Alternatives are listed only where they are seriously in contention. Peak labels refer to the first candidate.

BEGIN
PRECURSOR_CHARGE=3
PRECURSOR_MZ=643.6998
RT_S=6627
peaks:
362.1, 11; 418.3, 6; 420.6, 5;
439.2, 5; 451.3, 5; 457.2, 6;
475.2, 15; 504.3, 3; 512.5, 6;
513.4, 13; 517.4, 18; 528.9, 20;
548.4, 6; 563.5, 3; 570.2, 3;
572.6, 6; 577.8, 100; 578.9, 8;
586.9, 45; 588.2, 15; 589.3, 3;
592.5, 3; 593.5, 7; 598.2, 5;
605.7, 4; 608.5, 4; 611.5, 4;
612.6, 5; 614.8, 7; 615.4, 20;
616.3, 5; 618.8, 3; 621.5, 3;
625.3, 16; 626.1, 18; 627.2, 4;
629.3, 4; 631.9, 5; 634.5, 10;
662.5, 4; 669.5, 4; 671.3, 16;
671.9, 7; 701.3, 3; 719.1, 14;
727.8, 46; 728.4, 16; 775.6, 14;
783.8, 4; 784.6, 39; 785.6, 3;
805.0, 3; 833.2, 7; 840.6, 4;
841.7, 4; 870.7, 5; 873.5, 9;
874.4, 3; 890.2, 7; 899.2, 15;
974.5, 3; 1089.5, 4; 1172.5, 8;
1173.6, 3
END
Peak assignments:
* 362.1 = y4
* 475.2 = y5
* 588.2 = y6
* 701.3 = y7
* 873.5 = y9
* 974.5 = y10
* 1089.5 = y11
* 418.3 = b1
* 517.4 = b2
* 840.6 = b5
* 528.9 = b7++
* 671.3 = b10++
* 727.8 = b11++
* 784.6 = b12++
* 870.7 = b14++
* 899.2 = b15++
* 457.2 = y5-H2O
* 719.1 = b11-H2O++
* 775.6 = b12-H2O++
* 589.3 = y6 iso1
* 874.4 = y9 iso1
Ranking:
#1 (+304.21)-LVPLLDTGDIIIDGGN	0.99
Molecular formula: C80[13C]7H146N18[15N]2O28
Bonds covered: 11 of 15
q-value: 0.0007
Protein match: 6-phosphogluconate dehydrogenase, decarboxylating (PGD, P52209)
Residues: 88-103
Taxon: Homo sapiens
Peptide ends: one end was not made by the enzyme
Residues the ladder does not order: P3-L5, G8-D9, D13-G14

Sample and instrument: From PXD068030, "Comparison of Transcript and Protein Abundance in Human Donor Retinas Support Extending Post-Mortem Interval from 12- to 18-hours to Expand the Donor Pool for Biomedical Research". Sample organism: Homo sapiens. Sample conditions: material: retina (macular punch inferior to fovea); mixed in multiplex: post-mortem interval 12 h and 18 h, 7 donors; fraction: high pH fraction 26% acetonitrile. Proteins were cut into peptides with trypsin. Recorded with CID fragmentation (instrument: Orbitrap Eclipse). Expect fragment mass errors of up to 0.5 m/z.